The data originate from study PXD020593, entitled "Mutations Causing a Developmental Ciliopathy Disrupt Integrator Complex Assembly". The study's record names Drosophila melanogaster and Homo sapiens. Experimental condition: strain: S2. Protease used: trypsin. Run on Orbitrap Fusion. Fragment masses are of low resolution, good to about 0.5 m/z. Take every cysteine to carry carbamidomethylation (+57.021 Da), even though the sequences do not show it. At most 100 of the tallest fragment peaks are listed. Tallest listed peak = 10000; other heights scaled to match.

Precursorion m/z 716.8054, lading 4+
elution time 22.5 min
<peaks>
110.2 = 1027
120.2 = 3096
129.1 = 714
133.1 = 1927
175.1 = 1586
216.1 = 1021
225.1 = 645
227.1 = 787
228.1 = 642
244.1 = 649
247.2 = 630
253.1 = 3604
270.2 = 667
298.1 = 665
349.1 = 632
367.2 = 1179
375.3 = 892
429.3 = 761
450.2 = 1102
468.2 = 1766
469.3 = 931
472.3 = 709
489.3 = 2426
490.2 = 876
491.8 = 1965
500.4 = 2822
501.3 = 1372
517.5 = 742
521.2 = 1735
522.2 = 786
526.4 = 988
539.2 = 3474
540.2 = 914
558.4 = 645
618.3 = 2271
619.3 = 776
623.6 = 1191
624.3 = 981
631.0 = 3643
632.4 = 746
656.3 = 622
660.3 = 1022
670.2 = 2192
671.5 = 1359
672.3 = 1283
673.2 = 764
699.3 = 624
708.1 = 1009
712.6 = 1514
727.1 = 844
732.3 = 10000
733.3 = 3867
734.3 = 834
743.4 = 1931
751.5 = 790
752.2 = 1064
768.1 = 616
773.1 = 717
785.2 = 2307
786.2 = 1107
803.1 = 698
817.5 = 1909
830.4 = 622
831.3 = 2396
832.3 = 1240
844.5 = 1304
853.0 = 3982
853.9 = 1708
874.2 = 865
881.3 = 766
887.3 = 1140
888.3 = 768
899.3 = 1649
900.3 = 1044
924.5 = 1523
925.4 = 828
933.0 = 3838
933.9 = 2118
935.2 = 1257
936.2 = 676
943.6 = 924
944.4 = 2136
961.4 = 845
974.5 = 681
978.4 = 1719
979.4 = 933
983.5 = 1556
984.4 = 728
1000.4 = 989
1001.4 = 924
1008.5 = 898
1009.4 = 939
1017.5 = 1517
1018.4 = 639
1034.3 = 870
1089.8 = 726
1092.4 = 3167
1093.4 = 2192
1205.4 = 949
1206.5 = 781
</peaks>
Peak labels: 175.1 y1 +R | 375.3 y3 +SL | 489.3 y4 +N | 618.3 y5 +E | 732.3 y6 +N | 831.3 y7 +V | 978.4 y8 +F | 1092.4 y9 +N | 1205.4 y10 +I | 752.2 y12^2+ +CH | 817.5 y13^2+ +M | 853.0 y14^2+ +A | 933.0 y15^2+ +C | 983.5 y16^2+ +T | 253.1 b2 +DH | 367.2 b3 +N | 468.2 b4 +T | 539.2 b5 +A | 670.2 b6 +M | 785.2 b7 +D | 899.3 b8 +N | 1000.4 b9 +T | 830.4 b14^2+ | 1017.5 b17^2+ +INF | 472.3 y4-17 | 961.4 y8-17 | 974.5 y16-18^2+ | 349.1 b3-18 | 521.2 b5-18 | 881.3 b8-18 | 1008.5 b17-18^2+ | 225.1 a2 | 450.2 b8^2+ or b4-18 | 120.2 immonium F | 490.2 y4 iso1 | 540.2 b5 iso1 | 619.3 y5 iso1 | 733.3 y6 iso1 | 786.2 b7 iso1 | 832.3 y7 iso1 | 900.3 b8 iso1 | 979.4 y8 iso1 | 1093.4 y9 iso1 | 1206.5 y10 iso1
Candidate peptides:
- DHNTAMDNTCAMCHINFVNENSLR, confident
Mods: only the fixed ones | Molecular formula: C114H178N38O41S4 | Mass error: +1.1 ppm | Bonds covered: 20 of 23 | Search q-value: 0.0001 | Source protein: LD15904p (pzg, Q9VP57) | Neutral mass: 2863.192 Da